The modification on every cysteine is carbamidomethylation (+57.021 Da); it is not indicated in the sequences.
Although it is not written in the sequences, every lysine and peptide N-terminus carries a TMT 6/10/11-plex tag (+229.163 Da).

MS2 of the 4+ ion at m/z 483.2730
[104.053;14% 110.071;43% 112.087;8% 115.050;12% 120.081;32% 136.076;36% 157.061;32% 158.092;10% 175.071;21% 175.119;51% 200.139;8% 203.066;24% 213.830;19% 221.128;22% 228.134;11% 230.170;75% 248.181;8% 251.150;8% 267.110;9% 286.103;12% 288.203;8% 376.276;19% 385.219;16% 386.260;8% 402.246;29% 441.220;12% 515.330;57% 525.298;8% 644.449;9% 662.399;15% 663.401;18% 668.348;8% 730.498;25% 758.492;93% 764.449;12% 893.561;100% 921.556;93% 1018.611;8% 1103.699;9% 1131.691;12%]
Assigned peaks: 175.119 is y1, 441.220 is y3, 668.348 is y5, 644.449 is b2, 758.492 is b3, 921.556 is b4, 1018.611 is b5, 1131.691 is b6, 158.092 is y1-NH3, 730.498 is a3, 893.561 is a4, 1103.699 is a6, 200.139 is internal NL-CO, 228.134 is internal NL, 251.150 is internal LH, 267.110 is internal HE, 104.053 is imm. M, 110.071 is imm. H, 112.087 is imm. R-NH3, 136.076 is imm. Y, 230.170 is tag ion
Best candidate: GKNYPIMNLHER (99%)
Molecular formula: C80[13C]8H142N22[15N]2O22S; Precursor mass error: -1.6 ppm; Share of listed intensity explained: 63%; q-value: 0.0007; From protein: Ethanolamine-phosphate cytidylyltransferase (PCYT2, Q99447); Species: Homo sapiens; Measured neutral mass: 1929.063 Da; Order taken from the database: G1-K2, N8-L9, H10-E11

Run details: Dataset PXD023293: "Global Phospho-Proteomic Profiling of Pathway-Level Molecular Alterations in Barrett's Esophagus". The sample under study is from Homo sapiens. Sample details: material: esophageal biopsy; multiplexed: Barrett's esophagus, paired adjacent normal and non-Barrett's control biopsies. Enzyme used for proteolysis: trypsin. The instrument used was Q Exactive HF-X. Processing: isotope clusters collapsed and converted to charge 1; other peaks left as measured.